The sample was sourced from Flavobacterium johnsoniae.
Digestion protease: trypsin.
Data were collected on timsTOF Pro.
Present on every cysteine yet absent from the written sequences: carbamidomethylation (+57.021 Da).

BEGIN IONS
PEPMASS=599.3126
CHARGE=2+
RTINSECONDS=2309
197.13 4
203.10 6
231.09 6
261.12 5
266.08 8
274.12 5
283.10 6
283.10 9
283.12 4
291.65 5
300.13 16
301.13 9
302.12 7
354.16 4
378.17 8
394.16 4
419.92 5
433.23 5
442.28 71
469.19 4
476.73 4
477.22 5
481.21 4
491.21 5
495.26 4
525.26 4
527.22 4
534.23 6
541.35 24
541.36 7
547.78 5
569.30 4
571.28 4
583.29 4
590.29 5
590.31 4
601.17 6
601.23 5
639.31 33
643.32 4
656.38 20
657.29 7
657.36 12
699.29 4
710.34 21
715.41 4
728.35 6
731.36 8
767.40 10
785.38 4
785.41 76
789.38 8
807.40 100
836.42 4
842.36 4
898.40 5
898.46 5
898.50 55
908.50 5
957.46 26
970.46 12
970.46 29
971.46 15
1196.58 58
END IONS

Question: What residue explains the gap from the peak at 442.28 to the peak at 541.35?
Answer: It works out to 99.07, which fits valine (V) (residue mass 99.07).

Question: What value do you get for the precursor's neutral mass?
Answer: Mass (neutral) 1196.611 Da, computed as (m/z − 1.00728) × 2.

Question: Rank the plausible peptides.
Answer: NGQIEDVPIGR, firm

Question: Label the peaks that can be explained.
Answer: b3-NH3+ = 283.10 | b3+ = 300.13 | y4+ = 442.28 | y5+ = 541.35 | precursor-H2O++ = 590.31 | y6+ = 656.38 | b6+ = 657.29 | y7-H2O+ = 767.40 | y7+ = 785.41 | y8+ = 898.50